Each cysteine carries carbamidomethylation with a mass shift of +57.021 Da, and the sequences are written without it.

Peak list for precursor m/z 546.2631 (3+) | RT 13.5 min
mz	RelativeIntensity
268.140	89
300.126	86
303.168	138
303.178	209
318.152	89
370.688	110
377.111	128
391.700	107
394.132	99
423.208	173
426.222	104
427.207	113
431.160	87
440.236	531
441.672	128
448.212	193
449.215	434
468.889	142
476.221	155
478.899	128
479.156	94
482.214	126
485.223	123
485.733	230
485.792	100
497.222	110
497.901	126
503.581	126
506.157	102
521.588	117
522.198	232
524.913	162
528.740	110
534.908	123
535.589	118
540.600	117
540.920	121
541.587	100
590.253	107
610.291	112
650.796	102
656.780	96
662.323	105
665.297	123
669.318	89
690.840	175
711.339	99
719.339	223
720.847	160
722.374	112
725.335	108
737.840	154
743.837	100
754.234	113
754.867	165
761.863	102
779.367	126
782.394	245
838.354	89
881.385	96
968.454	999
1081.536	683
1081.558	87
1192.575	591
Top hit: GAANNQLADENVHGAR [secure, 99%]
Modified residues: none; Formula: C65H105N25O25; Precursor error: -2.4 ppm; Intensity explained: 44%; Backbone bonds with an ion: 9 of 15; Observed mass: 1635.767 Da; Specificity: one end was not made by the enzyme
Peaks accounted for:
303.18  y3
440.24  y4
782.39  y7
391.70  y7^2
449.22  y8^2
968.45  y9
1081.54  y10
662.32  y12^2
719.34  y13^2
754.87  y14^2
503.58  y14^3
423.21  y4-NH3
476.22  y9-NH3^2
1192.58  y11-NH3

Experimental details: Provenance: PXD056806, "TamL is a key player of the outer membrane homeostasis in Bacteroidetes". The sample is from Flavobacterium johnsoniae. Recorded for this sample: medium: CYE medium. Peptides were generated by digestion with trypsin. Which instrument? timsTOF Pro.